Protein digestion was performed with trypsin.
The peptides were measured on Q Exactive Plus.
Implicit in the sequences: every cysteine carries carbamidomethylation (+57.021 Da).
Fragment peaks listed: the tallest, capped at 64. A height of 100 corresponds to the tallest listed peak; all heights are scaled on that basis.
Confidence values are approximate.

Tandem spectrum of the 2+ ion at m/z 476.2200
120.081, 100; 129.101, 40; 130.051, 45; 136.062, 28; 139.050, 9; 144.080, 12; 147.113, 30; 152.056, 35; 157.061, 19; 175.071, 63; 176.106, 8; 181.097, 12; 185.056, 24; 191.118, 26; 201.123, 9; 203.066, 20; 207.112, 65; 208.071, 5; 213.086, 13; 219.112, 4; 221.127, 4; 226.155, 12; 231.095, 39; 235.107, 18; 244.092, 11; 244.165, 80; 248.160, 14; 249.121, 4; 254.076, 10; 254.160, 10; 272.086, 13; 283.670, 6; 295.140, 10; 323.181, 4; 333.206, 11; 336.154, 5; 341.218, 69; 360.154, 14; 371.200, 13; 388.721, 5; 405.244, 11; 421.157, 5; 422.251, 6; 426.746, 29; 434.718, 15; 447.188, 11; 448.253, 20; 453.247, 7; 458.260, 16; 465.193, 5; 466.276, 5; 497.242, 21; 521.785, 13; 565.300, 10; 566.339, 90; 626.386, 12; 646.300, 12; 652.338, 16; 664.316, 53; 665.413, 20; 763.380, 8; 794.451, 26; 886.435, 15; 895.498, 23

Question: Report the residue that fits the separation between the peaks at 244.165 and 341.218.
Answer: Peak-to-peak difference 97.053; matches proline (P), residue mass 97.053.

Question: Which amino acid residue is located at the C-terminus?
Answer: That is lysine (K).

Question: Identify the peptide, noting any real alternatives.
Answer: {"AFS(+79.97)PQPPK": "95%"}

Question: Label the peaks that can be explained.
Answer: 120.081 = immonium F, 129.101 = y1-H2O+, 147.113 = y1+, 191.118 = a2+, 219.112 = b2+, 226.155 = y2-H2O+, 244.165 = y2+, 283.670 = y5++, 341.218 = y3+, 566.339 = y5+

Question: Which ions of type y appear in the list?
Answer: y1, y2, y3 and y5.